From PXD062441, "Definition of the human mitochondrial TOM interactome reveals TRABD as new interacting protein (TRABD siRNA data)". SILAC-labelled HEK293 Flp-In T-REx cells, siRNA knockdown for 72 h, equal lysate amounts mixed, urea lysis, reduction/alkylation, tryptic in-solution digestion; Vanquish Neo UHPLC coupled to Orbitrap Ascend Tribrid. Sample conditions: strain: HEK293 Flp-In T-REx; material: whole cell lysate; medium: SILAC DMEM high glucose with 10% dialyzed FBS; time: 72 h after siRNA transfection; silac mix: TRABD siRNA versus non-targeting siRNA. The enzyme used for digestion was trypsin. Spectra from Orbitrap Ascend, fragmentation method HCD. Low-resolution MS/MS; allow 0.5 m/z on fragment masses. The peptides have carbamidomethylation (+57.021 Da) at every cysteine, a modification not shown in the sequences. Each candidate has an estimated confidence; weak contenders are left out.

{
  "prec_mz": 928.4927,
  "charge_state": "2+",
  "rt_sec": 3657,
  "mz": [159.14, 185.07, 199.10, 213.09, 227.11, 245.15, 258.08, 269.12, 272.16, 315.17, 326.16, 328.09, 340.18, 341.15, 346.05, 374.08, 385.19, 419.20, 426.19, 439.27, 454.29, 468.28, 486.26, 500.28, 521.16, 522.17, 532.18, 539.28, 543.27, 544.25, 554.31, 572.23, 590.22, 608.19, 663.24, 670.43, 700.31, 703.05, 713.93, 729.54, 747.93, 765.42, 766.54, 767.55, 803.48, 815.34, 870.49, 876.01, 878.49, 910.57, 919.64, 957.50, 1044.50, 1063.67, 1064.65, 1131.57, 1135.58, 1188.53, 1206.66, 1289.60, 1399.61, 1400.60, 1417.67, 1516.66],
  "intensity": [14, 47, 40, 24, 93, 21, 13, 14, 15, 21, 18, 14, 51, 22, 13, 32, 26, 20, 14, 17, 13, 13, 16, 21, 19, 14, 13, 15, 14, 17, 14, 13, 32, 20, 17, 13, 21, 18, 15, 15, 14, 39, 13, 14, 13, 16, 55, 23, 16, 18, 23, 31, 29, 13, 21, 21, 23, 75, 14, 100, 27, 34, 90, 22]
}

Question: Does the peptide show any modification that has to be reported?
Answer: Yes, this peptide has a heavy SILAC label on R17.

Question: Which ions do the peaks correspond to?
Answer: 185.07 = y1, 199.10 = a2, 227.11 = b2, 272.16 = y2, 340.18 = b3, 385.19 = y3, 439.27 = b4, 500.28 = y4, 815.34 = y15^2+, 870.49 = y7, 919.64 = parent-H2O^2+, 957.50 = y8, 1044.50 = y9, 1131.57 = y10, 1188.53 = y11, 1289.60 = y12, 1399.61 = y13-H2O, 1400.60 = y13-NH3, 1417.67 = y13, 1516.66 = y14

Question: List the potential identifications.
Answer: LLLVQTGSSSPCLDLSR[Label:13C(6)15N(4)]
Est. probability: 0.99

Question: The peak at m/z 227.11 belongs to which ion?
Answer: m/z 227.11, ion b2, the first 2 residues (LL), charge 1+.

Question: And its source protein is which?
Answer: 4'-phosphopantetheine phosphatase (PANK4, Q9NVE7), residues 688 to 704.

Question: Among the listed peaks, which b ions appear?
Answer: b2, b3 and b4.